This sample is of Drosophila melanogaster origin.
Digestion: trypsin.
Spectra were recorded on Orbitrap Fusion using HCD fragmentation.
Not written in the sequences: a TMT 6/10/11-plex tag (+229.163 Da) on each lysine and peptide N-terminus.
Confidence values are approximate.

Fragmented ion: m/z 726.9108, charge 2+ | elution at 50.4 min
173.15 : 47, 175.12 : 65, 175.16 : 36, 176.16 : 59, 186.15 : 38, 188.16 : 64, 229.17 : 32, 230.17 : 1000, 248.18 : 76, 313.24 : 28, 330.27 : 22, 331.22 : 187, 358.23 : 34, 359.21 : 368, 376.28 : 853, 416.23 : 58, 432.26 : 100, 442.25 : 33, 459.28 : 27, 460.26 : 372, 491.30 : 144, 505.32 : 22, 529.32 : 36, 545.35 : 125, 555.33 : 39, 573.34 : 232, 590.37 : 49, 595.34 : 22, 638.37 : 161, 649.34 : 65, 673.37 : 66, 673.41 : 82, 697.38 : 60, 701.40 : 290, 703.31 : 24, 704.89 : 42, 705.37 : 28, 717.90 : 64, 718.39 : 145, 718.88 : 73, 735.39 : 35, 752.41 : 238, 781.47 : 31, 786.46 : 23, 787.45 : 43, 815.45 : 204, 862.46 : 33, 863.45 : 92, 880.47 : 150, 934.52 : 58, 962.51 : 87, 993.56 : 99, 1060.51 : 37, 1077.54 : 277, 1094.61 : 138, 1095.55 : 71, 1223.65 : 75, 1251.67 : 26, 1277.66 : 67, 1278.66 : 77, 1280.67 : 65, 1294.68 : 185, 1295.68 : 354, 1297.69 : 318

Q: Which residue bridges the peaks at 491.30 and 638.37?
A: Observed 147.07, residue mass 147.07, matched to phenylalanine (F).

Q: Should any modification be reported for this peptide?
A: Nope.

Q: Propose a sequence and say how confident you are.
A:
1) ETLQNFDK [confident]

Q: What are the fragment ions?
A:
376.28  y1
491.30  y2
638.37  y3
752.41  y4
880.47  y5
993.56  y6
1094.61  y7
359.21  b1
460.26  b2
573.34  b3
701.40  b4
815.45  b5
962.51  b6
1077.54  b7
735.39  y4-NH3
862.46  y5-H2O
863.45  y5-NH3
442.25  b2-H2O
555.33  b3-H2O
1060.51  b7-NH3
331.22  a1
432.26  a2
545.35  a3
673.41  a4
787.45  a5
934.52  a6
717.90  prec-H2O 2+
718.39  prec-NH3 2+
230.17  whole tag

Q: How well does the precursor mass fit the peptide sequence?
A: The m/z should be 726.9086 in theory, so the error is +3.1 ppm.

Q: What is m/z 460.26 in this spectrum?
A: The peak at m/z 460.26 comes from b2, that is, the first 2 residues (ET), charge 1+.

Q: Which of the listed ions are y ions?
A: y1, y2, y3, y4, y5, y6 and y7.